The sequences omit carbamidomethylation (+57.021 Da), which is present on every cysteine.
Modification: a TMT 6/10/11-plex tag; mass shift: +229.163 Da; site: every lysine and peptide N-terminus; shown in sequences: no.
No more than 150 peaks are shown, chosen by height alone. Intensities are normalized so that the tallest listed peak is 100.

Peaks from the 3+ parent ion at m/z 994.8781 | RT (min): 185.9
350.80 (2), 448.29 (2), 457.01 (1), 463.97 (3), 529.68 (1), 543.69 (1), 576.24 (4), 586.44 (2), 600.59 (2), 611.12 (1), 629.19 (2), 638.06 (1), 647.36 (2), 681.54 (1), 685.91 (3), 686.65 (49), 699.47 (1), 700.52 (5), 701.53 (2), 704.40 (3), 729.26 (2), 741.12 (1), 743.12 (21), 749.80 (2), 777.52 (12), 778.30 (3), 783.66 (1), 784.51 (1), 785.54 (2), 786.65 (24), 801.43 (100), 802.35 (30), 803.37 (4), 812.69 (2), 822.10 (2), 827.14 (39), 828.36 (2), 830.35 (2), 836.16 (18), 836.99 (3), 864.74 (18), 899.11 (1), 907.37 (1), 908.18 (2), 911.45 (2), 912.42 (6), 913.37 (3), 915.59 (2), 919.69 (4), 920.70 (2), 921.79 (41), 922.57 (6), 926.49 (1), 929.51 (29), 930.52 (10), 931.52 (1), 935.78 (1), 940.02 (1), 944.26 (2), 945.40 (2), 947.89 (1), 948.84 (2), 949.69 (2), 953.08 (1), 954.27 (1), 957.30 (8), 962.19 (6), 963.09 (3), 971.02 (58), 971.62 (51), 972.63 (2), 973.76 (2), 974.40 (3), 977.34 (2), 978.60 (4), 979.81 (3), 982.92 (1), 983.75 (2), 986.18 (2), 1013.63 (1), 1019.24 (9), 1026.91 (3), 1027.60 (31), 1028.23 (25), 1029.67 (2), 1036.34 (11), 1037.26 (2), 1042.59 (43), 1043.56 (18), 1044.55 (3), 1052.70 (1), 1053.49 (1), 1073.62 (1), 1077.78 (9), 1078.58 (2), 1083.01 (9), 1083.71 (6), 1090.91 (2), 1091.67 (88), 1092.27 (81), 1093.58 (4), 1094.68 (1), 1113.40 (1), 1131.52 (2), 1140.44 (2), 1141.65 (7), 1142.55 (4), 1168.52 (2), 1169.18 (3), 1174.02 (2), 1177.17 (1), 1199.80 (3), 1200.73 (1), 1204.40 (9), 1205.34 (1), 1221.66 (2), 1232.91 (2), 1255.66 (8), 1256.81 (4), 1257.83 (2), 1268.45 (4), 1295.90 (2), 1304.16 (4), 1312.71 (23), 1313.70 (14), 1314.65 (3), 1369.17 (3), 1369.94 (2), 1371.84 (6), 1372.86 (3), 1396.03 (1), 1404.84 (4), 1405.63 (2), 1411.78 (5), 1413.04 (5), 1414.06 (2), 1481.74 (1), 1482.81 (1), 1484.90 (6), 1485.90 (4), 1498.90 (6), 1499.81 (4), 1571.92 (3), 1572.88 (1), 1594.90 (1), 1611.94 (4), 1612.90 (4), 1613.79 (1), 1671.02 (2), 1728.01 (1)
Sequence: LKPECLGDISVGNVLQPGAGAAMAR (0.99)
Molecular formula: C123[13C]8H222N34[15N]2O38S2
Calculated mass: 2981.6196 Da
Precursor mass error: -2.4 ppm
Peak identities:
463.97: b4(2+)
576.24: y6
647.36: y7
686.65: b8(2+)
700.52: b2
701.53: b2 13C
704.40: y8
743.12: b9(2+)
777.52: b10-H2O(2+)
786.65: b10(2+)
801.43: y9
802.35: y9 13C
836.16: b11(2+)
864.74: b12(2+)
911.45: y10-H2O
921.79: b13(2+)
929.51: y10
930.52: y10 13C
971.02: b14(2+)
1027.60: b15(2+)
1042.59: y11
1043.56: y11 13C
1083.01: b16-H2O(2+) or b16-NH3(2+)
1091.67: b16(2+)
1093.58: y22(2+)
1141.65: y12
1142.55: y12 13C
1199.80: b6
1200.73: b6 13C
1204.40: b19(2+)
1232.91: b20(2+)
1255.66: y13
1268.45: b21(2+)
1312.71: y14
1313.70: y14 13C
1369.17: b23(2+)
1371.84: b8
1372.86: b8 13C
1404.84: b24(2+)
1411.78: y15
1484.90: b9
1485.90: b9 13C
1498.90: y16
1499.81: y16 13C
1571.92: b10
1572.88: b10 13C
1611.94: y17
1612.90: y17 13C

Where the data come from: The biological source of the sample is Rattus norvegicus. Sample conditions: strain: Han Wistar (RjHan:WI); time: 12 weeks on diet; diet: CDAA and CSAA animals mixed in one TMT plex. Enzymatic digestion was performed using trypsin. The fragmentation method was CID, and the measurements were made on Orbitrap Fusion Lumos. Low-resolution MS/MS; allow 0.5 m/z on fragment masses.